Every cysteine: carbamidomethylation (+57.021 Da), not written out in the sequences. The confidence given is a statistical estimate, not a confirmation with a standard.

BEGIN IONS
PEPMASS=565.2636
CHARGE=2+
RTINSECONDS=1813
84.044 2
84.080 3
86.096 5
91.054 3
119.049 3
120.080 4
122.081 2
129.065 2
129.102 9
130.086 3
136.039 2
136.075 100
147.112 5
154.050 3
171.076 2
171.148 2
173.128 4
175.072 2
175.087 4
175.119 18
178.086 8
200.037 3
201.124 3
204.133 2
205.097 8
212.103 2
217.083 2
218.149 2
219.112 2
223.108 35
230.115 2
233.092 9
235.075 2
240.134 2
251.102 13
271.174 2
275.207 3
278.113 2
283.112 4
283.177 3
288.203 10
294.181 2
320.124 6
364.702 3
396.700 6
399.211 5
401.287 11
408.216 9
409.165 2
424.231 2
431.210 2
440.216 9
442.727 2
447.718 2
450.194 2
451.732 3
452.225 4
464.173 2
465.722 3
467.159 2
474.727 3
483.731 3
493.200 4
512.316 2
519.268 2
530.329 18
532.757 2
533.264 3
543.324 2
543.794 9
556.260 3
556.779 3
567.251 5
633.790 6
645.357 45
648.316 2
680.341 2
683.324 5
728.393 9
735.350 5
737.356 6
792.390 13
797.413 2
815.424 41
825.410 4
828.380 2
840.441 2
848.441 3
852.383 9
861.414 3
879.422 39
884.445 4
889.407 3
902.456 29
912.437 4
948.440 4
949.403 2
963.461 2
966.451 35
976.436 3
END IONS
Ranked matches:
- YSSM[Oxidation]DEIIR, probability 99%
Mods: oxidation on M4
Precursor mass error: +0.5 ppm
Intensity explained: 70%
Cleavages seen: 8 of 8
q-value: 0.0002
Protein match: Rab-GAP TBC domain-containing protein (KIW84_061009, A0A9D5A639)
Protein's organism: Pisum sativum
Precursor neutral mass: 1128.513 Da
Order taken from the database: none
Peak annotations: 136.075 is imm(Y) | 645.357 is y5 | 815.424 is y7-CH4SO | 879.422 is y7 | 223.108 is a2 | 966.451 is y8 | 902.456 is y8-CH4SO | 175.119 is y1 | 530.329 is y4 | 251.102 is b2 | 792.390 is y6 | 401.287 is y3 | 288.203 is y2 | 408.216 is y7-CH4SO^2+ | 728.393 is y6-CH4SO | 440.216 is y7^2+ | 233.092 is b2-H2O | 320.124 is b3-H2O | 396.700 is y6^2+ | 86.096 is imm(L/I) | 948.440 is y8-H2O | 533.264 is precursor-CH4SO^2+ | 861.414 is y7-H2O | 556.260 is precursor-H2O^2+ | 483.731 is y8^2+ | 364.702 is y6-CH4SO^2+ | 451.732 is y8-CH4SO^2+ | 474.727 is y8-H2O^2+ | 84.044 is imm(E-H2O) | 235.075 is int(SM[Oxidation]) | 467.159 is b4-H2O | 431.210 is y7-H2O^2+ | 512.316 is y4-H2O | 175.072 is int(SS) | 271.174 is y2-NH3

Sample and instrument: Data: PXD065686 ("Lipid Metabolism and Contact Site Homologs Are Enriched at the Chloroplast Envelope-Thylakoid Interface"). The analysed material came from Lathyrus oleraceus. The study asks how lipids move from the chloroplast envelope to the thylakoid membrane, testing for direct membrane contacts. Pea chloroplast membranes were split into inner envelope and thylakoid fractions and then separated on continuous sucrose gradients. Serial gradient fractions were profiled by proteomics to find proteins enriched in an intermediate-density membrane population. The sample: material: chloroplast membrane fraction; extract: sucrose gradient membrane fraction, in-gel tryptic digest. Digestion: trypsin. Mass spectrometer: Orbitrap Eclipse.